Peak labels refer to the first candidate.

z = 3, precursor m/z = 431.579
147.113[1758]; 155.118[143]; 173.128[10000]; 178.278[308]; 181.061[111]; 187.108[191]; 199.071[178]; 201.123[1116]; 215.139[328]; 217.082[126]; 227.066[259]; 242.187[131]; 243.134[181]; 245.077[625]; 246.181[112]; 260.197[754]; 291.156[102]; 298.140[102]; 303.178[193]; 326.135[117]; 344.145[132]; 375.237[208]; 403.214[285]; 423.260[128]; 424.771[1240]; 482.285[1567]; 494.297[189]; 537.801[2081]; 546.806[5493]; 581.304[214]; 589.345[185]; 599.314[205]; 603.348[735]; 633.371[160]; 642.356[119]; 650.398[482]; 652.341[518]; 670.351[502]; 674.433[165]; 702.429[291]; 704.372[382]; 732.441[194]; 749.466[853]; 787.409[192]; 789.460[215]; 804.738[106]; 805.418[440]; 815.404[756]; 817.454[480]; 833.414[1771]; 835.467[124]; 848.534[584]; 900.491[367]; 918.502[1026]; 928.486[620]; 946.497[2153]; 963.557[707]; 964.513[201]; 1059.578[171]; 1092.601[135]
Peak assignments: 147.113 = y1; 260.197 = y2; 423.260 = y3; 494.297 = y4; 650.398 = y5; 749.466 = y6; 375.237 = y6^2+; 848.534 = y7; 424.771 = y7^2+; 963.557 = y8; 482.285 = y8^2+; 1092.601 = y9; 546.806 = y9^2+; 603.348 = y10^2+; 201.123 = b2; 242.187 = y2-H2O; 633.371 = y5-NH3; 732.441 = y6-NH3; 537.801 = y9-H2O^2+; 173.128 = a2; 215.139 = int. LE-CO; 217.082 = int. ED-CO; 227.066 = int. ED-H2O; 243.134 = int. LE; 245.077 = int. ED; 326.135 = int. EDV-H2O; 344.145 = int. EDV
Shortlist: {"SLEDVVRAYLK": "high"}
Chemical formula: C58H97N15O18 | Share of listed intensity explained: 70% | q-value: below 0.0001 | Measured neutral mass: 1291.715 Da | Stretches of unproven order: none

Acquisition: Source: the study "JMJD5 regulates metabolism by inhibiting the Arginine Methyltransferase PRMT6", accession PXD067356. Organisms in this study: Homo sapiens and Mus musculus. Peptides were generated by digestion with trypsin. The fragmentation method was HCD, and the measurements were made on Orbitrap Fusion Lumos.